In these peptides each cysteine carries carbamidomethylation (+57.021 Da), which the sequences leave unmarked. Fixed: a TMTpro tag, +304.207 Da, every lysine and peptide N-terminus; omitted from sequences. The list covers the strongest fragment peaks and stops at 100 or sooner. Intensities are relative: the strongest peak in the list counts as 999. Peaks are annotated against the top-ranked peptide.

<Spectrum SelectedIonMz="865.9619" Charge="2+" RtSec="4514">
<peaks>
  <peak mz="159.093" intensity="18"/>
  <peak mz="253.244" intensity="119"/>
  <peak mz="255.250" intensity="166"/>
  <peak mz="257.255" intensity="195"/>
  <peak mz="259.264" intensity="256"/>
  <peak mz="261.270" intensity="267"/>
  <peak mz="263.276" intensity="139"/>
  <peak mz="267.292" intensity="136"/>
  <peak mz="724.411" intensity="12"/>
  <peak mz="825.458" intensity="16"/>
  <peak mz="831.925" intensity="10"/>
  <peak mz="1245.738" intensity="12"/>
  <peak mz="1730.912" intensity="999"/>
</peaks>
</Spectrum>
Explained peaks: y4 724.411, y5 +T 825.458, precursor 1730.912, imm W 159.093
Shortlist:
  EWASQTTDGK (confidence 60%)
  another sequence or form (confidence 40%)

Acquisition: The analysed material came from Cricetulus griseus. Digested with trypsin. The instrument in this experiment was timsTOF Pro.